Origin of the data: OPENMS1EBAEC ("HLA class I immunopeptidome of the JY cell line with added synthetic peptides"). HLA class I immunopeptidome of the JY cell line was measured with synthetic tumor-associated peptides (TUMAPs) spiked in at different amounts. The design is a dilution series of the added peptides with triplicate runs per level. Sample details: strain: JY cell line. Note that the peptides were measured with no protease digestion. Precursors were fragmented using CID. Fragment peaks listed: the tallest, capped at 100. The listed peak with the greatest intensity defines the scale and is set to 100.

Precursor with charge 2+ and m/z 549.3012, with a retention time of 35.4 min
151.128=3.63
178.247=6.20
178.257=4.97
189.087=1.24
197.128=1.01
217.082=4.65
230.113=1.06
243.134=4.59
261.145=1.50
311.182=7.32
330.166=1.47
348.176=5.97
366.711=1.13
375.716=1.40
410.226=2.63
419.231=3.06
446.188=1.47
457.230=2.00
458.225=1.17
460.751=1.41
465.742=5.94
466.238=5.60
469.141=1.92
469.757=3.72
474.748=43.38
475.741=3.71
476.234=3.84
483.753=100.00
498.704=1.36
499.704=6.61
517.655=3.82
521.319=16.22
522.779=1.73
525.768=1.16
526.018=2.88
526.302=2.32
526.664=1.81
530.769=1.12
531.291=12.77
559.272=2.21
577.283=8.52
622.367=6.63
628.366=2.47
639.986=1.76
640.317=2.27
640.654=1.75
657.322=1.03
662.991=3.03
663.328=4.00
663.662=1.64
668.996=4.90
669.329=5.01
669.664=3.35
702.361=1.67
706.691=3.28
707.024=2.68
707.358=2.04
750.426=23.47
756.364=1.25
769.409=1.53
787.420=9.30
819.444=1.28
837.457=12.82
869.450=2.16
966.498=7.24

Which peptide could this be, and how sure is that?
- GPRPITQSEL (secure, 99%)

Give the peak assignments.
b9++ at 483.753; b9-H2O++ at 474.748; b7 at 750.426; b5 at 521.319; b8 at 837.457; y7 at 787.420; y5 at 577.283; b3 at 311.182; b9 at 966.498; b6 at 622.367; y3 at 348.176; int(SE) at 217.082; y2-H2O at 243.134; y4 at 476.234; b8++ at 419.231; b8-H2O++ at 410.226; y5-H2O at 559.272; y7-H2O at 769.409; y2 at 261.145; y3-H2O at 330.166; int(TQSE) at 446.188; b7++ at 375.716; b8-H2O at 819.444; int(SE-CO) at 189.087; y4-H2O at 458.225; b7-H2O++ at 366.711; int(TQ) at 230.113